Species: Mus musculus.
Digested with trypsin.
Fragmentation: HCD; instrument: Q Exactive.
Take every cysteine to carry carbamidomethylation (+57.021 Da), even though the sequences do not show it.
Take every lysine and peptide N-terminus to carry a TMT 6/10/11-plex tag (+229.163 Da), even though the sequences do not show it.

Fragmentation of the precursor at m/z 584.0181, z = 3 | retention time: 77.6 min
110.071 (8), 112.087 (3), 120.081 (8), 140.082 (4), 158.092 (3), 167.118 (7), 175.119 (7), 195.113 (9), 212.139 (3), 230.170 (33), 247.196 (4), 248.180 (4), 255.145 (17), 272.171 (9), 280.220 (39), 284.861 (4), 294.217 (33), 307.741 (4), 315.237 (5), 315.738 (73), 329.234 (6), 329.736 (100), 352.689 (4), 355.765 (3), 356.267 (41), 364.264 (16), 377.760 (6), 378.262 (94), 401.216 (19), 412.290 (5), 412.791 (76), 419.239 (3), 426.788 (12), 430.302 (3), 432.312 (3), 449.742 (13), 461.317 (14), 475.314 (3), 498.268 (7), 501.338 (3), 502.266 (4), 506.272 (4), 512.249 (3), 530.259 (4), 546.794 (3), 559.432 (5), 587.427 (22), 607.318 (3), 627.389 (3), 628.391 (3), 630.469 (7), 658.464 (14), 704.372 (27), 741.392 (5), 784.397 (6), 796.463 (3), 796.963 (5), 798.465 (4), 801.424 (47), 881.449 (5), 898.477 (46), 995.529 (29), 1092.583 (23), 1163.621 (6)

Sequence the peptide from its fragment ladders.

For the precursor at m/z 584.0181 in charge state 3+, the neutral mass is 1749.032 Da.

The y ladder begins at 19.018 (water plus a proton) and is read from the C-terminus:
y1 175.119: +156.101 = R
y2 272.171: +97.052 = P
y3 419.239: +147.068 = F
y4 506.272: +87.033 = S
y5 607.318: +101.046 = T
y6 704.372: +97.054 = P
y7 801.424: +97.052 = P
y8 898.477: +97.053 = P
y9 995.529: +97.052 = P
y10 1092.583: +97.054 = P
y11 1163.621: +71.038 = A
Subtracting the last y ion from MH+: 586.42 = K(+229.16) with the terminal +229.16

b ions, from the N-terminus, starting at a proton (1.007):
b1 587.427: +586.420 = K(+229.16) with the terminal +229.16
b2 658.464: +71.037 = A

The matched sequence, KAPPPPPTSFPR, has a theoretical mass of 1749.034 Da.

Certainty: firm, 99%
Ions assigned: 112.087 is imm. R-NH3, 120.081 is imm. F, 158.092 is y1-NH3, 167.118 is internal PP-CO, 175.119 is y1, 195.113 is internal PP, 230.170 is whole tag, 255.145 is y2-NH3, 272.171 is y2, 294.217 is b1^2+, 329.736 is b2^2+, 352.689 is y6^2+, 378.262 is b3^2+, 401.216 is y7^2+, 419.239 is y3, 426.788 is b4^2+, 449.742 is y8^2+, 475.314 is b5^2+, 498.268 is y9^2+, 506.272 is y4, 530.259 is internal PPTSF, 546.794 is y10^2+, 559.432 is a1, 587.427 is b1, 607.318 is y5, 630.469 is a2, 658.464 is b2, 704.372 is y6, 784.397 is y7-NH3, 801.424 is y7, 881.449 is y8-NH3, 898.477 is y8, 995.529 is y9, 1092.583 is y10, 1163.621 is y11